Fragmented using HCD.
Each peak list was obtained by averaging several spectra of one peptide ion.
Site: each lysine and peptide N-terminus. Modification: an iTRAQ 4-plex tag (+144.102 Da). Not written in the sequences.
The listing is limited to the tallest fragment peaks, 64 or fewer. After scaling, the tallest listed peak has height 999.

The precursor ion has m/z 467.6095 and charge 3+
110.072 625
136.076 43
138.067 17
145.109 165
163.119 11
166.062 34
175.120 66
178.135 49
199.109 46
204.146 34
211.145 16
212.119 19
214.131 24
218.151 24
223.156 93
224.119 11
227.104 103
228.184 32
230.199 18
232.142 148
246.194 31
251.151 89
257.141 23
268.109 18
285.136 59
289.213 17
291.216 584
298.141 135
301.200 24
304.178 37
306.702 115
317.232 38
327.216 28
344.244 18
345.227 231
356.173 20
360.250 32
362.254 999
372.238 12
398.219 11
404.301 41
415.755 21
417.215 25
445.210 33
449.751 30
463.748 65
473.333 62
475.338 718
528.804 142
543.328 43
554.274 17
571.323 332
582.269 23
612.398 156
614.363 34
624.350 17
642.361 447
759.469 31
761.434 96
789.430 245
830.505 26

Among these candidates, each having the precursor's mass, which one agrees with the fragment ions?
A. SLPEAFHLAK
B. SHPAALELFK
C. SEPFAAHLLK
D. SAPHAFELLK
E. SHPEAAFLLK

Chosen: A (SLPEAFHLAK).

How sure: confident, 99%
Fragment assignments: 110.072: imm. H; 145.109: tag ion; 199.109: internal PE-CO; 204.146: a1; 211.145: internal LP; 223.156: internal HL-CO; 227.104: internal PE; 232.142: b1; 251.151: internal HL; 257.141: internal FH-CO; 285.136: internal FH; 291.216: y1; 298.141: internal PEA; 306.702: y4++; 317.232: a2; 327.216: b2-H2O; 344.244: y2-H2O; 345.227: b2; 356.173: internal AFH; 362.254: y2; 398.219: internal FHL; 415.755: y6++; 445.210: internal PEAF; 463.748: b7++; 475.338: y3; 528.804: y8++; 543.328: a4; 571.323: b4; 582.269: internal PEAFH; 612.398: y4; 614.363: a5; 624.350: b5-H2O; 642.361: b5; 759.469: y5; 761.434: a6; 789.430: b6; 830.505: y6